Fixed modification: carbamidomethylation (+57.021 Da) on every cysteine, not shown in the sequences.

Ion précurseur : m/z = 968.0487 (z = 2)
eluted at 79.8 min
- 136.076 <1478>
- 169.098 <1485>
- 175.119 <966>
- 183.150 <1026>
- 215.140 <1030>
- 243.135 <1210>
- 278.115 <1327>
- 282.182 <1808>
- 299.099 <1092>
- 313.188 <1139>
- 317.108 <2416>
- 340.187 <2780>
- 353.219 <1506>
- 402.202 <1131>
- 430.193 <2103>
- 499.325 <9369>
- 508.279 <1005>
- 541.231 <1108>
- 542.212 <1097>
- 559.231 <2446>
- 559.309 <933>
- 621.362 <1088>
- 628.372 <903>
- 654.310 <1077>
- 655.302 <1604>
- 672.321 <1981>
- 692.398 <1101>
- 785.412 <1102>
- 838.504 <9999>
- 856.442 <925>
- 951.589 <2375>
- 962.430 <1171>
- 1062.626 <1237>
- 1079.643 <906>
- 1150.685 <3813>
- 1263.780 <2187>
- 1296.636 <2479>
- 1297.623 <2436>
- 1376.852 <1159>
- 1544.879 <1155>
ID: DSNLELLAQLPLEPALAK [confident, 99%]
Modifications: none | Formula: C87H147N21O28 | Calculated mass: 1934.0724 Da | Precursor error: +5.4 ppm | Intensity explained: 80% | Cleavages seen: 10 of 17 | Measured neutral mass: 1934.083 Da
Labelled peaks: [(169.10, "int. PA"), (215.14, "int. LE-28"), (243.14, "int. LE"), (282.18, "int. PAL"), (299.10, "b(3)-18"), (313.19, "int. LAQ"), (317.11, "b(3)"), (340.19, "int. PLE"), (353.22, "int. PALA"), (402.20, "a(4)"), (430.19, "b(4)"), (499.33, "y(5)"), (508.28, "int. PLEPA"), (541.23, "b(5)-18"), (542.21, "b(5)-17"), (559.23, "b(5)"), (621.36, "int. PLEPAL"), (628.37, "y(6)"), (654.31, "b(6)-18"), (672.32, "b(6)"), (785.41, "b(7)"), (838.50, "y(8)"), (856.44, "b(8)"), (951.59, "y(9)"), (1062.63, "y(10)-17"), (1079.64, "y(10)"), (1150.69, "y(11)"), (1263.78, "y(12)"), (1376.85, "y(13)")]

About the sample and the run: Proteins were subjected to digestion with trypsin. Acquired with HCD fragmentation.